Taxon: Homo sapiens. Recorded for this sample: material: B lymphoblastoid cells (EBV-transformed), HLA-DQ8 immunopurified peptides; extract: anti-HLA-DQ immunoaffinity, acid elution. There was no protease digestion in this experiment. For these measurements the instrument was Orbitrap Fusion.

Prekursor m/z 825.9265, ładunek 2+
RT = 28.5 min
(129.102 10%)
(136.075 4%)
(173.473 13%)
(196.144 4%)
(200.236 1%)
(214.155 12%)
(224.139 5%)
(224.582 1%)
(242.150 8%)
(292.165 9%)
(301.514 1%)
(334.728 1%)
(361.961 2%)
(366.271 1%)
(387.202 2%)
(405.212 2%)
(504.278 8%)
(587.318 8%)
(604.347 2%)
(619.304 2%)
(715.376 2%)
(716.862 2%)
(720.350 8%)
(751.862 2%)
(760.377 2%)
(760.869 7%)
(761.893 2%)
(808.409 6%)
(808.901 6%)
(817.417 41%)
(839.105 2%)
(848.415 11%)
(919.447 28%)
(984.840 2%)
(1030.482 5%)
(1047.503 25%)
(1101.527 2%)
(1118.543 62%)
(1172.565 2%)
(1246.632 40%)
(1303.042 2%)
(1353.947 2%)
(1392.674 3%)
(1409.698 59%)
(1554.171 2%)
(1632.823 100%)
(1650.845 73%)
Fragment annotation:
- 504.28: y4
- 619.30: y5
- 720.35: y6
- 848.42: y7
- 919.45: y8
- 1047.50: y9
- 1118.54: y10
- 1246.63: y11
- 1409.70: y12
- 761.89: y13++
- 242.15: b2
- 405.21: b3
- 604.35: b5
- 716.86: b12++
- 760.38: b13++
- 1030.48: y9-NH3
- 1101.53: y10-NH3
- 1392.67: y12-NH3
- 224.14: b2-H2O
- 387.20: b3-H2O
- 587.32: b5-NH3
- 715.38: b6-NH3
- 751.86: b13-NH3++
- 214.16: a2
- 817.42: precursor-NH3++
- 1650.85: precursor
- 292.17: int YK
- 136.08: imm. Y
Peptide call: QIYKAQAQTDRESL (confident)
PTMs: none
Calculated mass: 1649.8373 Da
Backbone bonds with an ion: 12 of 13
Stretches of unproven order: R11-E12